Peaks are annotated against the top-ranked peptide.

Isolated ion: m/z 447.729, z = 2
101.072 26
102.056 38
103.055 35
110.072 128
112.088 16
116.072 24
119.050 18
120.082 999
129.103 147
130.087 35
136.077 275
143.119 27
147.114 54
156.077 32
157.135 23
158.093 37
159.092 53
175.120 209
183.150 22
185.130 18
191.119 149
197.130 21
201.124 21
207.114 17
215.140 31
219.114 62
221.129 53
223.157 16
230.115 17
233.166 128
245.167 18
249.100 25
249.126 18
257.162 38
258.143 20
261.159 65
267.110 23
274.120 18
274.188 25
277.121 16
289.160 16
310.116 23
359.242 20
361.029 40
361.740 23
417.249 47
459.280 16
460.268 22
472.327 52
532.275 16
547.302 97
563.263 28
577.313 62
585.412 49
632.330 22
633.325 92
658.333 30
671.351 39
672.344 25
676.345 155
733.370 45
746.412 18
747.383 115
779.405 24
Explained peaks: 175.120 y1 +R, 274.188 y2 +V, 460.268 y3 +W, 547.302 y4 +S, 676.345 y5 +E, 747.383 y6 +A, 219.114 b2 +FA, 158.093 y1-NH3, 257.162 y2-NH3, 658.333 y5-H2O, 191.119 a2, 274.120 SW internal, 102.056 Imm-E, 112.088 Imm-R-NH3, 120.082 Imm-F, 159.092 Imm-W
Leading candidate: FAESWVR
Match confidence: 99%
Close rivals: none
Modified residues: none; Formula: C42H59N11O11; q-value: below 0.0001; From protein: Selenoprotein O (CAALFM_C110730WA, A0A1D8PF26); Protein's organism: Candida albicans; Neutral mass: 893.443 Da; Order not fixed by the main ion series: none

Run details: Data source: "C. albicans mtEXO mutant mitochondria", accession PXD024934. Organism of origin: Candida albicans. Sample conditions: material: isolated mitochondria; extract: FASP trypsin digest. Digested with trypsin. Mass spectrometer: LTQ Orbitrap Elite. Fragmentation method: HCD.